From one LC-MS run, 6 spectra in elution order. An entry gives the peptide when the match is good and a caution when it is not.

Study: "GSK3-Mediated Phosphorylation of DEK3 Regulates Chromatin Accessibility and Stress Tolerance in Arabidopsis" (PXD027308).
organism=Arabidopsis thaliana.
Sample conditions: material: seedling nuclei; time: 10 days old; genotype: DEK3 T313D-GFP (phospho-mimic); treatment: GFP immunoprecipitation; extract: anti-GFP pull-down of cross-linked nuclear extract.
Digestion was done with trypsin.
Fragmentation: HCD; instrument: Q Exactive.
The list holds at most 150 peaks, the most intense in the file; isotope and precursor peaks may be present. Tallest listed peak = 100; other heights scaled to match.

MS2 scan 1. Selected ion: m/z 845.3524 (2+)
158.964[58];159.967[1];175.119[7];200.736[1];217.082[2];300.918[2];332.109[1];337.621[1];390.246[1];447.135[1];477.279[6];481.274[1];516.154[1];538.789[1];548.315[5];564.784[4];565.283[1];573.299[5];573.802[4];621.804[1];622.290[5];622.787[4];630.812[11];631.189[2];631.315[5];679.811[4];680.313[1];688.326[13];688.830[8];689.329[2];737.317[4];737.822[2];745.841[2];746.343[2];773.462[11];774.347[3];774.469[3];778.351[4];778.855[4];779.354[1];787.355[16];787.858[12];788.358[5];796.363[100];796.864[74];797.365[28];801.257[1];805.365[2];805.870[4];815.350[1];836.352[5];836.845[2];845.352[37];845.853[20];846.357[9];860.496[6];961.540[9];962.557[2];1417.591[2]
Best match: TDDDS(ph)DTSPKASSKR [99%]
PTMs: phosphorylation on S5 | Elemental formula: C62H105N20O33P | Bond coverage: 11 of 14 | Observed mass: 1688.690 Da
Assignments: prec-H3PO4²⁺ = 796.363 | prec-H3PO4²⁺ 13C = 796.864 | prec²⁺ = 845.352 | prec-H3PO4²⁺ 13C2 = 797.365 | prec²⁺ 13C = 845.853 | y13-H3PO4²⁺ = 688.326 | y7 = 773.462 | y12-H3PO4²⁺ = 630.812 | prec²⁺ 13C2 = 846.357 | y9 = 961.540 | y13-H3PO4²⁺ 13C = 688.830 | y1 = 175.119 | y8 = 860.496 | y4 = 477.279 | y11-H3PO4²⁺ = 573.299 | y12-H3PO4²⁺ 13C = 631.315 | prec-H2O²⁺ = 836.352 | y5 = 548.315 | y11²⁺ = 622.290 | y12²⁺ = 679.811 | y13²⁺ = 737.317 | y11²⁺ 13C = 622.787 | y11-H3PO4²⁺ 13C = 573.802 | y7 13C = 774.469 | y13-H3PO4²⁺ 13C2 = 689.329 | b6-H3PO4 = 631.189 | y14-H3PO4²⁺ 13C = 746.343 | y13²⁺ 13C = 737.822 | b2 = 217.082 | y14-H3PO4²⁺ = 745.841 | y10²⁺ = 538.789 | y12²⁺ 13C = 680.313 | b5-H3PO4 = 516.154 | y3 = 390.246 | b3 = 332.109 | y9²⁺ = 481.274 | b4 = 447.135

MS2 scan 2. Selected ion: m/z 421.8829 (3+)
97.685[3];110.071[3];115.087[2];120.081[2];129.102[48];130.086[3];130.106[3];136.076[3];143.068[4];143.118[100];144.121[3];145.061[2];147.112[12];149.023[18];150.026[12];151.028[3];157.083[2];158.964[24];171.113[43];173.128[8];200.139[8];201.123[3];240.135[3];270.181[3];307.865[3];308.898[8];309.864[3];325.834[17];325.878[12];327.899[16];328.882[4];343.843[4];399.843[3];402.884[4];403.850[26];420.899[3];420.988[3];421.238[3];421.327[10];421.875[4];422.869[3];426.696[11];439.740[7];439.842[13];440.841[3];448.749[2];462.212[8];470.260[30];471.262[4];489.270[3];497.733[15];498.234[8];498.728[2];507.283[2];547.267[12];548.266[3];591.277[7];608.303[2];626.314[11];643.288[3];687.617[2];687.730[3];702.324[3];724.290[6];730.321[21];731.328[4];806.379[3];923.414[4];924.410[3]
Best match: AVVAAKSS(ph)PPEK [80%]; or AVVAAKS(ph)SPPEK [15%]
Positional isomers that this scan does not fully resolve.
Observed mass: 1262.627 Da
Assignments under the best match: a2 = 143.118 | y1-H2O = 129.102 | b2 = 171.113 | y4 = 470.260 | y9²⁺ = 497.733 | y1 = 147.112 | y10²⁺ = 547.267 | y7²⁺ = 426.696 | y6-H3PO4 = 626.314 | y9²⁺ 13C = 498.234 | internal-AK = 200.139 | y8²⁺ = 462.212 | y6 = 724.290 | y8 = 923.414 | y4 13C = 471.262 | y1-NH3 = 130.086 | y1-H2O 13C = 130.106 | a2 13C = 144.121 | y8 13C = 924.410 | b3 = 270.181 | y9-H3PO4²⁺ = 448.749

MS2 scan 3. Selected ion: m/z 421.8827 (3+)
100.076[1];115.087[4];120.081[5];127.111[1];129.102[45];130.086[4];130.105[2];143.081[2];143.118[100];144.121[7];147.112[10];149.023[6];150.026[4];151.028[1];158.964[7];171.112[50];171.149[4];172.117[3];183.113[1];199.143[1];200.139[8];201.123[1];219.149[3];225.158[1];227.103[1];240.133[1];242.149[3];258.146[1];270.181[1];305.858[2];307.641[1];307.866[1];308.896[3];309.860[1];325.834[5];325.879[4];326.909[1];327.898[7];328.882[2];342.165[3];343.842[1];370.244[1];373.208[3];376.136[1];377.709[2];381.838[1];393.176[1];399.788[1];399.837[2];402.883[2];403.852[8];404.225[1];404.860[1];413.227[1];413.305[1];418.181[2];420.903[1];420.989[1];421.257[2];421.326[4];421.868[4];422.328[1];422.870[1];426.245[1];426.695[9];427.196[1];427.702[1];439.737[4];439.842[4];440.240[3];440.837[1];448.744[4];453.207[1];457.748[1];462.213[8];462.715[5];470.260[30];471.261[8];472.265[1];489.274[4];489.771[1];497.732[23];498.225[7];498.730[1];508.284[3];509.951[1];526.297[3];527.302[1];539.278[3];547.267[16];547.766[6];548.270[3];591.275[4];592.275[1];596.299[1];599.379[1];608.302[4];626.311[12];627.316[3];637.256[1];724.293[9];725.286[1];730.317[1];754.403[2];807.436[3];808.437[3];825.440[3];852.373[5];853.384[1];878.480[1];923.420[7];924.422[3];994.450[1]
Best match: AVVAAKSS(ph)PPEK [95%]
PTMs: phosphorylation on S8 | Elemental formula: C52H91N14O20P | Bond coverage: 9 of 11 | Observed mass: 1262.626 Da
Assignments: a2 = 143.118 | b2 = 171.112 | y1-H2O = 129.102 | y4 = 470.260 | y9²⁺ = 497.732 | y10²⁺ = 547.267 | y6-H3PO4 = 626.311 | y1 = 147.112 | y7²⁺ = 426.695 | y6 = 724.293 | y8²⁺ = 462.213 | internal-AK = 200.139 | y4 13C = 471.261 | y8 = 923.420 | a2 13C = 144.121 | y10²⁺ 13C = 547.766 | y7 = 852.373 | y8²⁺ 13C = 462.715 | y9-H3PO4²⁺ = 448.744 | y1-NH3 = 130.086 | internal-AA-CO = 115.087 | internal-VV-CO = 171.149 | y3 = 373.208 | y6-H3PO4 13C = 627.316 | y10²⁺ 13C2 = 548.270 | internal-VAA = 242.149 | b2 13C = 172.117 | y8-H3PO4 = 825.440 | y5-H3PO4 = 539.278 | y8 13C = 924.422 | y1-H2O 13C = 130.105 | y7-H3PO4²⁺ = 377.709 | internal-AA = 143.081 | y7-H3PO4 = 754.403 | y7-NH3²⁺ = 418.181 | b3 = 270.181 | y7²⁺ 13C = 427.196 | y5 = 637.256 | y7 13C = 853.384 | internal-PE = 227.103 | y4 13C2 = 472.265 | y7²⁺ 13C2 = 427.702 | internal-VV = 199.143 | internal-VAAK = 370.244 | y2-H2O = 258.146 | y9 = 994.450 | y8-H2O²⁺ = 453.207 | y8-H3PO4²⁺ = 413.227

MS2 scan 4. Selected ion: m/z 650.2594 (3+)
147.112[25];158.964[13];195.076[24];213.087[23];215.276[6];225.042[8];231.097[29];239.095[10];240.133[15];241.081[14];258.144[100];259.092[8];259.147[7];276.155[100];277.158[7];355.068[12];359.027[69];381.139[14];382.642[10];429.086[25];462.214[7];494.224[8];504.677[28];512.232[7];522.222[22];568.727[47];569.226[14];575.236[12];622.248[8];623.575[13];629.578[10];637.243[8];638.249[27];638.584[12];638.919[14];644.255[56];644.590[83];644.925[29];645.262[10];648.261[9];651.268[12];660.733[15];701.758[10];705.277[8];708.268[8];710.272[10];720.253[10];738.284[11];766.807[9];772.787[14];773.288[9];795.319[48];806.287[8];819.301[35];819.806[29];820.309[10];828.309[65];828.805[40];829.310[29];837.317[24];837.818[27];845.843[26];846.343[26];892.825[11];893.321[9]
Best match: EEGTLVDEDKGTDMDEK and a calcium ion in place of two protons (+37.947 Da), position not fixed by the fragments [90%]
Observed mass: 1947.756 Da
Assignments: y2-H2O = 258.144 | y2 = 276.155 | prec-NH3³⁺ = 644.590 | b15-H2O²⁺ = 828.309 | prec-H2O³⁺ = 644.255 | y7 = 795.319 | b10-H2O²⁺ = 568.727 | b15-H2O²⁺ 13C = 828.805 | a2 = 231.097 | prec-NH3³⁺ 13C = 644.925 | b15-H2O²⁺ 13C2 = 829.310 | b15²⁺ 13C = 837.818 | y15²⁺ 13C = 846.343 | y15²⁺ = 845.843 | y1 = 147.112 | b15²⁺ = 837.317 | y4 = 522.222 | y11²⁺ = 660.733 | b2-H2O = 241.081 | b10-H2O²⁺ 13C = 569.226 | y10-H2O²⁺ = 575.236 | b16-H2O²⁺ = 892.825 | prec-NH3³⁺ 13C2 = 645.262 | y12²⁺ = 710.272 | y12-NH3²⁺ = 701.758 | y13²⁺ = 766.807 | b16-H2O²⁺ 13C = 893.321 | b2 = 259.092 | b13-H2O²⁺ = 705.277 | y5 = 637.243 | y2-H2O 13C = 259.147 | b5-H2O = 512.232 | y8²⁺ = 462.214 | y2 13C = 277.158

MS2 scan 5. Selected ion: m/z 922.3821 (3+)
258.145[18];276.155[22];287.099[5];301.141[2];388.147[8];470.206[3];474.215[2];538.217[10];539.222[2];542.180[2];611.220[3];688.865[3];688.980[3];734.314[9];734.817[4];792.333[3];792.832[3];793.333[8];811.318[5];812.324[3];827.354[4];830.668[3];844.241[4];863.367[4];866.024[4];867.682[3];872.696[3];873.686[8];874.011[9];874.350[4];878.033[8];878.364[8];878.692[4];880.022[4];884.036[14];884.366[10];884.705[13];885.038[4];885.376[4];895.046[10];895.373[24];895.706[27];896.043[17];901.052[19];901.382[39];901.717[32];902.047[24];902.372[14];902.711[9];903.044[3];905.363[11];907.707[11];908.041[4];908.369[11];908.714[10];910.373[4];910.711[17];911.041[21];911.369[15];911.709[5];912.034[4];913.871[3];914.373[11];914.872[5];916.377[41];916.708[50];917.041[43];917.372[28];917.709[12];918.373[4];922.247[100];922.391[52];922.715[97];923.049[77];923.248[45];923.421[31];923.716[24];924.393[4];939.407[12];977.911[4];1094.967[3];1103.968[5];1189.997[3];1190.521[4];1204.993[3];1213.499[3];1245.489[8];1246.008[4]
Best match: DGNTGDIKEEGTLVDEDKGTDM(ox)DEK + a potassium ion in place of a proton (+37.956 Da) (site open) [40%]; or something else [60%]
Observed mass: 2764.124 Da
Assignments: prec-H2O³⁺ 13C = 916.708 | prec-H2O³⁺ 13C2 = 917.041 | prec-H2O³⁺ = 916.377 | prec-CH4SO³⁺ 13C = 901.382 | prec-CH4SO³⁺ 13C2 = 901.717 | prec-H2O³⁺ 13C3 = 917.372 | prec-CH4SO³⁺ 13C3 = 902.047 | y2 = 276.155 | prec-CH4SO³⁺ = 901.052 | y2-H2O = 258.145 | y24³⁺ = 884.036 | y24³⁺ 13C2 = 884.705 | y8 = 939.407 | b17-NH3²⁺ = 905.363 | y4 = 538.217 | y24³⁺ 13C = 884.366 | b14²⁺ = 734.314 | b4 = 388.147 | b23²⁺ = 1245.489 | y7 = 811.318 | b3 = 287.099 | b14²⁺ 13C = 734.817 | b18²⁺ = 977.911 | y24³⁺ 13C3 = 885.038 | b17²⁺ = 913.871 | y7 13C = 812.324 | y8²⁺ = 470.206 | y4 13C = 539.222 | y4-CH4SO = 474.215

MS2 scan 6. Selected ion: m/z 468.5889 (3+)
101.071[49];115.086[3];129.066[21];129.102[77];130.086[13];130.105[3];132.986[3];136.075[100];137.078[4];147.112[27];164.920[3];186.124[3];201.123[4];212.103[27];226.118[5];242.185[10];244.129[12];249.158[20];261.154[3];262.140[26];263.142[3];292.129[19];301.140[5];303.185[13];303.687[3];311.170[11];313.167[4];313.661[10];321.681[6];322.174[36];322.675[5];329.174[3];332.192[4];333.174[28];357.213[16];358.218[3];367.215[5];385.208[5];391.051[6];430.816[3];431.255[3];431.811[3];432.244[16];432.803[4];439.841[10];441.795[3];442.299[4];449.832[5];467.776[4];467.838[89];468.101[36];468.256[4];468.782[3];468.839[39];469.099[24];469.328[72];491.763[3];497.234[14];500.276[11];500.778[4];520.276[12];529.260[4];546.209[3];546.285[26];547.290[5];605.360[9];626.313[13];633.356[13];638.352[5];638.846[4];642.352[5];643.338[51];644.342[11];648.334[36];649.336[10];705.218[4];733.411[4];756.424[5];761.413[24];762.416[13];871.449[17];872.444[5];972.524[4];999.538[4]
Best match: GAYLKDIPNVAN(deam)K [98%]
PTMs: deamidation on N12 | Elemental formula: C63H102N16O20 | Bond coverage: 11 of 12 | Observed mass: 1402.745 Da
Assignments: imm Y = 136.075 | y1-H2O = 129.102 | y6 = 643.338 | a2 = 101.071 | b6 = 648.334 | y6²⁺ = 322.174 | y3 = 333.174 | y1 = 147.112 | internal-PN = 212.103 | y2 = 262.140 | y5 = 546.285 | b7 = 761.413 | b2 = 129.066 | b3 = 292.129 | y8 = 871.449 | internal-LKD = 357.213 | y4 = 432.244 | internal-PNVAN(deam) = 497.234 | y6-NH3 = 626.313 | y1-NH3 = 130.086 | b7 13C = 762.416 | internal-YLKD = 520.276 | y2-H2O = 244.129 | internal-PNV = 311.170 | y9²⁺ = 500.276 | y6 13C = 644.342 | internal-LK = 242.185 | b6 13C = 649.336 | y6-NH3²⁺ = 313.661 | y8 13C = 872.444 | y11²⁺ = 638.352 | y7 = 756.424 | y6²⁺ 13C = 322.675 | y5 13C = 547.290 | b9 = 972.524 | y5-NH3 = 529.260 | y9 = 999.538 | imm Y 13C = 137.078 | y9²⁺ 13C = 500.778 | y9-NH3²⁺ = 491.763 | internal-LKD 13C = 358.218 | y1-H2O 13C = 130.105 | y2 13C = 263.142